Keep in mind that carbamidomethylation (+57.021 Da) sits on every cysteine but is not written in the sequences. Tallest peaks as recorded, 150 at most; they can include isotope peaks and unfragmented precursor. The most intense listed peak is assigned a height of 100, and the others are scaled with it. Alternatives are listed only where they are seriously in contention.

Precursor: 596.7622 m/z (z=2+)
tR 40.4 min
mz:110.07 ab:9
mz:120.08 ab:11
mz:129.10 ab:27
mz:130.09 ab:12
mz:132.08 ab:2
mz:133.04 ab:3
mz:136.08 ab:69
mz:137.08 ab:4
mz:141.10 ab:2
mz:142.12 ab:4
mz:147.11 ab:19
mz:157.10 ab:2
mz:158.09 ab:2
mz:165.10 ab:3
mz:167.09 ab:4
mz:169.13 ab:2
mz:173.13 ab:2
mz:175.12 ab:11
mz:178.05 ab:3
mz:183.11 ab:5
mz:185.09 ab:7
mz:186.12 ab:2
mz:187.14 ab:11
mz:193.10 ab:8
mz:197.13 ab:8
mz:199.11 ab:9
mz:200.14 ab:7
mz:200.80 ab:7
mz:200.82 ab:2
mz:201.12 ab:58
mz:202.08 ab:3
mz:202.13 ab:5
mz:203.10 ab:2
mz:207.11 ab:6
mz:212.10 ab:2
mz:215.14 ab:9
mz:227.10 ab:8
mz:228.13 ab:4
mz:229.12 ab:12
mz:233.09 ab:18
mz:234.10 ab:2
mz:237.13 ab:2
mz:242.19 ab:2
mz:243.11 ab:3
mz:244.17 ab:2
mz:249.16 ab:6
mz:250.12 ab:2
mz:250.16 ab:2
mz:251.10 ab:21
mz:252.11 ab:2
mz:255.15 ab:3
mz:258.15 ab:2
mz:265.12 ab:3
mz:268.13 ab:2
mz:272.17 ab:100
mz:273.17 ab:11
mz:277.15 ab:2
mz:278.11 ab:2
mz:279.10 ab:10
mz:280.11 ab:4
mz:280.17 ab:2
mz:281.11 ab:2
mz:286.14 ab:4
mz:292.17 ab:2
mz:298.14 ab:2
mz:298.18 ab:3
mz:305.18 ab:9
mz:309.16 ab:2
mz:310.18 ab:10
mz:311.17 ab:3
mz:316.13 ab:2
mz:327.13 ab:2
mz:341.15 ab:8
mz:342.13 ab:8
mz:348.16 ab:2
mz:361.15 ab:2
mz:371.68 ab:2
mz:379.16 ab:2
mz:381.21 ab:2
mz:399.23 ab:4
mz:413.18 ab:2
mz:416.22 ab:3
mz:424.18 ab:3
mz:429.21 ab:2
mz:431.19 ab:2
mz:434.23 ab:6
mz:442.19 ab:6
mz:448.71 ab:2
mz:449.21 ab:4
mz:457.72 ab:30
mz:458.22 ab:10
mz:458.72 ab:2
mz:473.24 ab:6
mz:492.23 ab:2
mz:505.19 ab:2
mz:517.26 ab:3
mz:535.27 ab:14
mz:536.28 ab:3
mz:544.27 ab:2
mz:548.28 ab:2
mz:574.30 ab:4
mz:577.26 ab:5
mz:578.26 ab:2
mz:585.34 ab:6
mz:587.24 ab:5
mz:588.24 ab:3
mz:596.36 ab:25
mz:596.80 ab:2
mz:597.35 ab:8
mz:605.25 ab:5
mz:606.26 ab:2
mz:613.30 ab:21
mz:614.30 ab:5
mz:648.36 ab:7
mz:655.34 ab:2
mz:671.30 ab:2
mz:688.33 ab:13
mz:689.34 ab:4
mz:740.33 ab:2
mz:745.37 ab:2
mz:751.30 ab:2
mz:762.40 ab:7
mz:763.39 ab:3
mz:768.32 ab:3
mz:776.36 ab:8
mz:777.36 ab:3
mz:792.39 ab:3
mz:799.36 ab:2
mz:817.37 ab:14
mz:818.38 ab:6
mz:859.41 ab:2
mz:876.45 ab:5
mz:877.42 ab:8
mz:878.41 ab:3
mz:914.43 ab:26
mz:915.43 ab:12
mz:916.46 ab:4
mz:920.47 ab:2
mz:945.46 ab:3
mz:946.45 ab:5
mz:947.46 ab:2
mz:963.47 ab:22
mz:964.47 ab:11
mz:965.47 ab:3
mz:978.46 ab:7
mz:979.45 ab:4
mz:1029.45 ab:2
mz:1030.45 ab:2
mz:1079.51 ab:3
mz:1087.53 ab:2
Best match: YDPENTYYK - 99%
Modified residues: none; Elemental formula: C55H73N11O19; Calculated mass: 1191.5084 Da; Precursor error: +1.2 ppm; Cleavages seen: 7 of 8; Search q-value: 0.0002; Neutral mass: 1191.510 Da
Peaks accounted for: 147.11 y1, 310.18 y2, 473.24 y3, 688.33 y5, 817.37 y6, 914.43 y7, 457.72 y7²⁺, 1029.45 y8, 279.10 b2, 505.19 b4, 129.10 y1-H2O, 130.09 y1-NH3, 292.17 y2-H2O, 799.36 y6-H2O, 448.71 y7-H2O²⁺, 449.21 y7-NH3²⁺, 251.10 a2, 348.16 a3, 341.15 internal-PEN, 342.13 internal-DPE, 361.15 internal-NTY-H2O, 379.16 internal-NTY, 442.19 internal-PENT, 768.32 internal-PENTYY, 136.08 Imm-Y, 137.08 Imm-Y+i, 252.11 a2+i, 458.22 y7²⁺+i, 458.72 y7²⁺+2i, 689.34 y5+i, 818.38 y6+i, 915.43 y7+i, 1030.45 y8+i

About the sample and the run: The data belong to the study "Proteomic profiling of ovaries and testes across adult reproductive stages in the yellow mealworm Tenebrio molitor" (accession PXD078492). Sample source (organism): Tenebrio molitor. The study profiles the proteomes of adult yellow mealworm gonads to follow reproductive ageing. Ovaries and testes were taken from one eclosion cohort at 1, 20 and 50 days after eclosion: newly emerged adults, peak oviposition and post-peak. Conditions of this sample: material: ovary; time: 1 days post-eclosion. Protein cleavage by trypsin. Fragmentation: HCD; instrument: Q Exactive HF.